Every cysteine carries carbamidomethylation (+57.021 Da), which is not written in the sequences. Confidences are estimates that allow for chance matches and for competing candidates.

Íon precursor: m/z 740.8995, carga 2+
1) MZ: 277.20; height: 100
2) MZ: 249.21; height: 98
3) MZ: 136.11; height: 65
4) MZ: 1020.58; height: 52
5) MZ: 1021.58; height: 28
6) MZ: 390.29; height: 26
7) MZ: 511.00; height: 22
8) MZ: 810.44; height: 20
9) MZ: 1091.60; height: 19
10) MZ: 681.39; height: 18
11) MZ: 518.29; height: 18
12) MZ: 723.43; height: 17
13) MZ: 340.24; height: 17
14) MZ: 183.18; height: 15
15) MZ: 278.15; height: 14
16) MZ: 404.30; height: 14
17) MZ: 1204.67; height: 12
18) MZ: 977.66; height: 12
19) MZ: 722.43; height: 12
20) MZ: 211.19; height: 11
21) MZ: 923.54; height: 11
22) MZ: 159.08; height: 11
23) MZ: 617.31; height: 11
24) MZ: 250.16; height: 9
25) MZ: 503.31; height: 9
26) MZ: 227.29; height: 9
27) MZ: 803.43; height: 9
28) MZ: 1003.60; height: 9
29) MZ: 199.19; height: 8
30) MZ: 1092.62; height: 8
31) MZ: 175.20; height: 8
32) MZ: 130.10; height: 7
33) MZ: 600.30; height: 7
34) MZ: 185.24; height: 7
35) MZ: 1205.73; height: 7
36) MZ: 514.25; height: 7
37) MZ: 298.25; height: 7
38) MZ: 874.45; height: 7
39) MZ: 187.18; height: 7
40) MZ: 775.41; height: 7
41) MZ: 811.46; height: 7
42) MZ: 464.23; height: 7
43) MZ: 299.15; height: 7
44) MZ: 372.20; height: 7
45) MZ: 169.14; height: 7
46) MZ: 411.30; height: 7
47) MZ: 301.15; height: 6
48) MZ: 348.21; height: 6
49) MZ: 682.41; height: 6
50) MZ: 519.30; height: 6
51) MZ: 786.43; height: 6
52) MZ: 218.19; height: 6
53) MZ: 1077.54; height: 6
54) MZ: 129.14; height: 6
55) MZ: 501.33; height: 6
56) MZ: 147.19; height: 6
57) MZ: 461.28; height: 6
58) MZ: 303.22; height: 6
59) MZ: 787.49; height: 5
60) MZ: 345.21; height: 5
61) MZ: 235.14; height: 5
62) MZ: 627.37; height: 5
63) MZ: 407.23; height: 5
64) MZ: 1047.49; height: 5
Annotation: [(147.19, "y1"), (218.19, "y2"), (404.30, "y3"), (518.29, "y4"), (681.39, "y5"), (810.44, "y6"), (923.54, "y7"), (1020.58, "y8"), (511.00, "y8++"), (1091.60, "y9"), (1204.67, "y10"), (277.20, "b2"), (390.29, "b3"), (461.28, "b4"), (1077.54, "b9"), (129.14, "y1-H2O"), (130.10, "y1-NH3"), (501.33, "y4-NH3"), (1003.60, "y8-NH3"), (372.20, "b3-H2O"), (249.21, "a2"), (159.08, "imm(W)"), (519.30, "y4 isotope"), (682.41, "y5 isotope"), (811.46, "y6 isotope"), (1021.58, "y8 isotope"), (1092.62, "y9 isotope"), (1205.73, "y10 isotope")]
First choice: YLLAPLEYNWAK
P(correct): 99%
Modified residues: none; Precursor mass error: +5.6 ppm; Intensity explained: 60%; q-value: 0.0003; Protein match: Complex 1 LYR protein domain-containing protein (Tb10.61.1790, Q388C0); Protein positions: 487-498; Stretches of unproven order: Y1-L2

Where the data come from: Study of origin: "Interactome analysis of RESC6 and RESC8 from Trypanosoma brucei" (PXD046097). Source species: Trypanosoma brucei. Sample conditions: strain: procyclic form 29-13; material: mitochondrial extract; extract: streptavidin pulldown of biotinylated proteins; genotype: RESC6-TurboID, RESC14 RNAi. Enzyme: trypsin. Peptides were fragmented with HCD and the spectra were recorded on Orbitrap Fusion Lumos. Fragment masses are of low resolution, good to about 0.5 m/z.